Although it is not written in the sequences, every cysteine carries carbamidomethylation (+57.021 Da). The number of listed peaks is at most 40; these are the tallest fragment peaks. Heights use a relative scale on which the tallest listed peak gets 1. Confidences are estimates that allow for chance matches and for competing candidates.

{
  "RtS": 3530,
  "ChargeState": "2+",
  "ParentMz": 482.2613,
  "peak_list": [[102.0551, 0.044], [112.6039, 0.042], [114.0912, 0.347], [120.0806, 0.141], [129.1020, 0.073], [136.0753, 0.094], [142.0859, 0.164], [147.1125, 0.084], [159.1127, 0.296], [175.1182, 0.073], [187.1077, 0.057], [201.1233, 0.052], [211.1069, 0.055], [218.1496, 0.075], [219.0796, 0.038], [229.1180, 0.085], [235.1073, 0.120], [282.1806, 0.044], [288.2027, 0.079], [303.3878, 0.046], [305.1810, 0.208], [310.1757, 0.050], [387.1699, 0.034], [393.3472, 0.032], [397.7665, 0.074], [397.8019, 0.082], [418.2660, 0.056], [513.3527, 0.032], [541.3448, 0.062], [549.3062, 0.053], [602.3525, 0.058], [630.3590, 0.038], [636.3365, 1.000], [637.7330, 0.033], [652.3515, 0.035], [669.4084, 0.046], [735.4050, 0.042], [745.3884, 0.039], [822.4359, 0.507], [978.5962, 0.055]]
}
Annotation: 147.1125 [y1], 218.1496 [y2], 305.1810 [y3], 418.2660 [y4], 549.3062 [y5], 636.3365 [y6], 735.4050 [y7], 822.4359 [y8], 142.0859 [b1], 229.1180 [b2], 129.1020 [y1-H2O], 211.1069 [b2-H2O], 310.1757 [b3-H2O], 114.0912 [a1], 201.1233 [a2], 159.1127 [int. SV-CO], 187.1077 [int. SV], 219.0796 [int. SM]
Shortlist:
1) [Acetyl]-VSVSMISAK | firm
Elemental formula: C41H74N10O14S | Monoisotopic mass: 962.5107 Da | Share of listed intensity explained: 71% | Taxon: Schistosoma mansoni | Observed mass: 962.508 Da | Residues the ladder does not order: none

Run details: Sample origin: Schistosoma mansoni. Experimental condition: material: esophageal fragment of adult worm; time: adult, 45 days after mouse infection. Cleavage enzyme: trypsin. The instrument used was Q Exactive HF.